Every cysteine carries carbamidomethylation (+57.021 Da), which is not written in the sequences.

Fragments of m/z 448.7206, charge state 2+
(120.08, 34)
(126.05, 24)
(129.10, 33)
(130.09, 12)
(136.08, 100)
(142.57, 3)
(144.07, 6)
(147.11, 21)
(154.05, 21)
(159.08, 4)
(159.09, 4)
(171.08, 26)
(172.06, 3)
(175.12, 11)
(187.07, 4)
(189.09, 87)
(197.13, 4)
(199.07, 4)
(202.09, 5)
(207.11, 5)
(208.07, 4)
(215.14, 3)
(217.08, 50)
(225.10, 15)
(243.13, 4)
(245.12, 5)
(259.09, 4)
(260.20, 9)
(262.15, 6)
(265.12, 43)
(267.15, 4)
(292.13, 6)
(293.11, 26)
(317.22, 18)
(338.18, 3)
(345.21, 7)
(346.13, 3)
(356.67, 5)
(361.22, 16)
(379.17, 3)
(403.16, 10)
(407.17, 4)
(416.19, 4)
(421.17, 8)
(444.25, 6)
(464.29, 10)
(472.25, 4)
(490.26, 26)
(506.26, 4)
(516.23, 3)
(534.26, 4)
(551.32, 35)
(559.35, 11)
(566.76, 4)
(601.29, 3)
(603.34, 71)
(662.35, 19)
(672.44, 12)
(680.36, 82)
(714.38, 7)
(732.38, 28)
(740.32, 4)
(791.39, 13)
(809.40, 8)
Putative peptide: SEESFGIK
Estimated confidence: firm, 99%
Modified residues: none
Chemical formula: C39H61N9O15
Calculated mass: 895.4287 Da
Cleavages seen: 7 of 7
Protein: RNA helicase (ddx-19, Q22308)
Residues: 254-261
Observed mass: 895.427 Da
Order not fixed by the main ion series: none
Annotation: imm(F) (120.08) | y1-H2O (129.10) | y1-NH3 (130.09) | y1 (147.11) | a2 (189.09) | b2-H2O (199.07) | b2 (217.08) | y2 (260.20) | int(SFG) (292.13) | y3 (317.22) | int(ESFG) (421.17) | y4 (464.29) | y5 (551.32) | y6-H2O (662.35) | y6 (680.36) | y7-H2O (791.39) | y7 (809.40)

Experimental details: Species: Caenorhabditis elegans. enzyme=trypsin. How were the spectra acquired? On Orbitrap Exploris 480, using HCD.